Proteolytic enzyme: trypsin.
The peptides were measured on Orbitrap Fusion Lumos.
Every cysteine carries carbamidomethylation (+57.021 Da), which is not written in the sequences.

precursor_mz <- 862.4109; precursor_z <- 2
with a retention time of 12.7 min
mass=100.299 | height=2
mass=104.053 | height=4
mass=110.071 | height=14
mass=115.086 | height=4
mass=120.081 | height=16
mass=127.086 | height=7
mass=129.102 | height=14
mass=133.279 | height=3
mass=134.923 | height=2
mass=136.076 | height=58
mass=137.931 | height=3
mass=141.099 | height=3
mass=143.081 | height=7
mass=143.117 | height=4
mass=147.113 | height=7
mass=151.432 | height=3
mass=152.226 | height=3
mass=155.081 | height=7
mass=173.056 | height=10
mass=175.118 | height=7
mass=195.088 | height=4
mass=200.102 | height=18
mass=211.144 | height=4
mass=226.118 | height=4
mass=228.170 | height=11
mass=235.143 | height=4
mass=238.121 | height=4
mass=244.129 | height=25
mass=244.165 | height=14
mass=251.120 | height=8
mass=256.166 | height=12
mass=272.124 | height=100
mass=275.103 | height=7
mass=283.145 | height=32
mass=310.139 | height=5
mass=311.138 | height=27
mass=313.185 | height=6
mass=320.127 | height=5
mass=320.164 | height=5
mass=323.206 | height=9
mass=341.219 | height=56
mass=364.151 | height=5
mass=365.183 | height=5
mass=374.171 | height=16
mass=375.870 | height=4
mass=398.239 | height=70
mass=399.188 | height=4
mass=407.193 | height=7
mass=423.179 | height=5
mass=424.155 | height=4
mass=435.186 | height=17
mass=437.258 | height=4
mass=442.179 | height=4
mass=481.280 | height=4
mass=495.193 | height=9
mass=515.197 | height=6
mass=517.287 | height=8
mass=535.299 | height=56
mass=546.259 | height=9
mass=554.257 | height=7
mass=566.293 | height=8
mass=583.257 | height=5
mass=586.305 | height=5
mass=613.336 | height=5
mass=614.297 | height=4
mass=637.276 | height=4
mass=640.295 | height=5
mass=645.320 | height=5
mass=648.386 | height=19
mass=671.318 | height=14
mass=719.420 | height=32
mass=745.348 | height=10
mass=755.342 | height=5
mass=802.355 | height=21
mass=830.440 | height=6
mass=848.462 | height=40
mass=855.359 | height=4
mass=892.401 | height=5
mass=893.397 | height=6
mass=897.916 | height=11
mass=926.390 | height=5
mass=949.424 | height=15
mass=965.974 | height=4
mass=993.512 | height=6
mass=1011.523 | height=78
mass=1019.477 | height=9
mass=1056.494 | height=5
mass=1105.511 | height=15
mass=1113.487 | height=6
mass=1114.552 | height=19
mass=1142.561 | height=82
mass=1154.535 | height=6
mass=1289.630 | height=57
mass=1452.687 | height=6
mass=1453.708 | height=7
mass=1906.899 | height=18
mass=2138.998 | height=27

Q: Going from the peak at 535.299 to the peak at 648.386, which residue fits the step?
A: A difference of 113.087 is observed; it matches leucine or isoleucine (L/I), residue mass 113.084.

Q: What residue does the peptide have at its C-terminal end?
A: Lysine, i.e. K.

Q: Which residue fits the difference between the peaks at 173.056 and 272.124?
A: The two peaks differ by 99.068; this matches valine (V), residue mass 99.068.

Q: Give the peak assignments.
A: 104.053 -> imm M, 110.071 -> imm H, 120.081 -> imm F, 127.086 -> GP-CO internal, 129.102 -> y1-H2O, 136.076 -> imm Y, 147.113 -> y1, 155.081 -> GP internal, 173.056 -> b2, 195.088 -> HG internal, 244.129 -> a3, 244.165 -> y2, 272.124 -> b3, 283.145 -> YF-CO internal, 311.138 -> YF internal, 323.206 -> y3-H2O, 341.219 -> y3, 364.151 -> YEA internal, 398.239 -> y4, 407.193 -> a4, 424.155 -> MYE internal, 435.186 -> b4, 442.179 -> YFM internal, 495.193 -> MYEA internal, 535.299 -> y5, 645.320 -> y11 2+, 648.386 -> y6, 719.420 -> y7, 848.462 -> y8, 993.512 -> y9-H2O, 1011.523 -> y9, 1142.561 -> y10, 1289.630 -> y11, 1452.687 -> y12

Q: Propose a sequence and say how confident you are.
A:
#1 DGVYFMYEALHGPPK	confident, 99%